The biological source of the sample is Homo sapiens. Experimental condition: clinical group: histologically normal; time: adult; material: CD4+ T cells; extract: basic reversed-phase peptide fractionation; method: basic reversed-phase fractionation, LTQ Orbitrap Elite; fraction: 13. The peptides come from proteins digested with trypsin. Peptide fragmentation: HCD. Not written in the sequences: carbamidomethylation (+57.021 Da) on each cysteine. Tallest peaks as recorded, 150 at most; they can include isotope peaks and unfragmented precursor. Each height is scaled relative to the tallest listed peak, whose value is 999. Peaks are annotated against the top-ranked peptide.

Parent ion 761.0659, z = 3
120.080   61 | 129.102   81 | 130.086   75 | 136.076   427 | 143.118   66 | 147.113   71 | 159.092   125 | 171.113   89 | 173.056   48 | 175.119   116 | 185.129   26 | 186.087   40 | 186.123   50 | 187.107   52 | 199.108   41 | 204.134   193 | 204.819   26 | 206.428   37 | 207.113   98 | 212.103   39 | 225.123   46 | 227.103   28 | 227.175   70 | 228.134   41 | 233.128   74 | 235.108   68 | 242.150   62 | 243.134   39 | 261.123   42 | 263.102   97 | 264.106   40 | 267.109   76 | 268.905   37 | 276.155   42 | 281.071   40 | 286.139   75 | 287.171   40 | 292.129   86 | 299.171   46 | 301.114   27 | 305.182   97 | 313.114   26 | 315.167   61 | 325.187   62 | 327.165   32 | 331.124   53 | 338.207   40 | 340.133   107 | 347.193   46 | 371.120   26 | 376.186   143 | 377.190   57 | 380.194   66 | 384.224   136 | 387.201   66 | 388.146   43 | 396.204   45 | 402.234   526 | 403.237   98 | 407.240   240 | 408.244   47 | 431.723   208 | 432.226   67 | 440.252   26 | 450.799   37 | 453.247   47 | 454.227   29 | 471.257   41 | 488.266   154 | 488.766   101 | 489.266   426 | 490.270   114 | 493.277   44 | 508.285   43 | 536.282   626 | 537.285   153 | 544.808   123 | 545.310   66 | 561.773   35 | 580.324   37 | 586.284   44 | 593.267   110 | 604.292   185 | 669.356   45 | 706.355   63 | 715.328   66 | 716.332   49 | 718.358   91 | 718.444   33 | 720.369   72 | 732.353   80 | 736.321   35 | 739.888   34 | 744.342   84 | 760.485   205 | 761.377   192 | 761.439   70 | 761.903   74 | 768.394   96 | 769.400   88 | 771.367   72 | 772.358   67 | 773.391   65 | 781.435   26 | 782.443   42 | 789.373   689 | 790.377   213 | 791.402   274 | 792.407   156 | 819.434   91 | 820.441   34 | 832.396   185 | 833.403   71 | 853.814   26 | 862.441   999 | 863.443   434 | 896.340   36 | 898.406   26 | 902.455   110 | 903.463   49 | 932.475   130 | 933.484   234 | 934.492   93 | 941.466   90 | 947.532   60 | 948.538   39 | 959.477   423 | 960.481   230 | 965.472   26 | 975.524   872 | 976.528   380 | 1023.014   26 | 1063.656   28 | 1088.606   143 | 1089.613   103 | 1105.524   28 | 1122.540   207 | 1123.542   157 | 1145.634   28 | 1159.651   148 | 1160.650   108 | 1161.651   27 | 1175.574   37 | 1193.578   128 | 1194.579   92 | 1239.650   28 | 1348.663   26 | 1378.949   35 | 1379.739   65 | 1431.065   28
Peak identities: y_1 (147.113) | y_2 (204.134) | y_3 (305.182) | y_4 (402.234) | y_5 (489.266) | y_6 (604.292) | y_7 (732.353) | y_8 (789.373) | y_9 (902.455) | y_10 (959.477) | y_11 (1122.540) | y_11++ (561.773) | y_12 (1193.578) | b_3 (407.240) | b_4 (536.282) | b_6 (720.369) | b_7 (791.402) | b_7++ (396.204) | b_8 (862.441) | b_8++ (431.723) | b_9 (975.524) | b_9++ (488.266) | b_10 (1088.606) | b_10++ (544.808) | b_11 (1159.651) | b_11++ (580.324) | b_13 (1379.739) | y_1-NH3 (130.086) | y_2-H2O (186.123) | y_2-NH3 (187.107) | y_3-H2O (287.171) | y_4-H2O (384.224) | y_5-H2O (471.257) | y_6-H2O (586.284) | y_7-NH3 (715.328) | y_8-H2O (771.367) | y_10-H2O (941.466) | y_11-NH3 (1105.524) | y_12-H2O (1175.574) | b_7-H2O (773.391) | b_7-H2O++ (387.201) | a_1 (129.102) | a_4 (508.285) | a_9 (947.532) | int GI-CO (143.118) | int GI (171.113) | int AL (185.129) | int GQ (186.087) | int PT (199.108) | int AY-CO (207.113) | int EP (227.103) | int LL (227.175) | int GIG (228.134) | int AY (235.108) | int HE (267.109) | int SPT (286.139) | int AYG (292.129) | int IGQ (299.171) | int GQD (301.114) | int QDS-H2O (313.114) | int PSAA (327.165) | int QDS (331.124) | int IHE (380.194) | int GQDS (388.146) | int PSAAL (440.252) | Imm-Y (136.076) | y_4 M+1 (403.237) | b_3 M+1 (408.244) | b_8++ M+1 (432.226) | b_9++ M+1 (488.766) | y_5 M+1 (490.270) | b_4 M+1 (537.285) | b_10++ M+1 (545.310) | y_7-NH3 M+1 (716.332) | y_8 M+1 (790.377) | b_7 M+1 (792.407) | b_8 M+1 (863.443) | y_9 M+1 (903.463) | a_9 M+1 (948.538) | y_10 M+1 (960.481) | b_9 M+1 (976.528) | b_10 M+1 (1089.613) | y_11 M+1 (1123.542) | b_11 M+1 (1160.650) | b_11 M+2 (1161.651) | y_12 M+1 (1194.579)
Top hit: (+43.01)-LIHEPSAALLAYGIGQDSPTGK [99%]
Modifications: carbamylation on the N-terminus
Formula: C101H161N27O33
Error: +0.4 ppm
Intensity explained: 75%
Protein's organism: Homo sapiens
Neutral mass: 2280.176 Da
Residues the ladder does not order: L1-H3, P5-S6